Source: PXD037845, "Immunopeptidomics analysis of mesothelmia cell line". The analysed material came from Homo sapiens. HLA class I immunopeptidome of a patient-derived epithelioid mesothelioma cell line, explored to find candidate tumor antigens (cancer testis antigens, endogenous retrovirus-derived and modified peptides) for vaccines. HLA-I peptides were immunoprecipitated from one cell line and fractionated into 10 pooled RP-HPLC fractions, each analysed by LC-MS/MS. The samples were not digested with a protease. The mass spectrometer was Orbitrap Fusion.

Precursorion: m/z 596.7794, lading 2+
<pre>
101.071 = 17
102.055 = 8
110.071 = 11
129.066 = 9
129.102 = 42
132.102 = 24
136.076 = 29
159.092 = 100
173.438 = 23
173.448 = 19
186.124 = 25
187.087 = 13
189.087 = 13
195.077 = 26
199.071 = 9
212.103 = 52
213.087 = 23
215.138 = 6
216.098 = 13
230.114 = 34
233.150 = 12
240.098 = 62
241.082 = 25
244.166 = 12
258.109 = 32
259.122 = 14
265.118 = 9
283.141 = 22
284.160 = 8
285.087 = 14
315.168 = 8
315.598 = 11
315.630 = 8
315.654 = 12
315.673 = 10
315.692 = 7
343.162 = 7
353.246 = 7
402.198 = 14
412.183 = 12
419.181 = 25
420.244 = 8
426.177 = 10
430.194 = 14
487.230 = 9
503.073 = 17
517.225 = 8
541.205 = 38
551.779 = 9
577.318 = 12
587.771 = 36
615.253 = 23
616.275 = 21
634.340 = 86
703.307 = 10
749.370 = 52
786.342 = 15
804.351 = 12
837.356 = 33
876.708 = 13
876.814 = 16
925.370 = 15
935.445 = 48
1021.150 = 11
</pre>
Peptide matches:
1. QEWDGKESTI, probability 0.99
Matched intensity: 51%; Backbone bonds with an ion: 6 of 9; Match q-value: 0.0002
Peaks accounted for: 132.102 (y1) | 233.150 (y2) | 577.318 (y5) | 634.340 (y6) | 749.370 (y7) | 935.445 (y8) | 258.109 (b2) | 215.138 (y2-H2O) | 240.098 (b2-H2O) | 241.082 (b2-NH3) | 426.177 (b3-H2O) | 541.205 (b4-H2O) | 101.071 (a1) | 230.114 (a2) | 587.771 (prec-H2O++) | 186.124 (int GK) | 189.087 (int ST) | 315.168 (int GKE) | 402.198 (int GKES) | 430.194 (int DGKE) | 487.230 (int WDGK) | 102.055 (Imm-E) | 159.092 (Imm-W)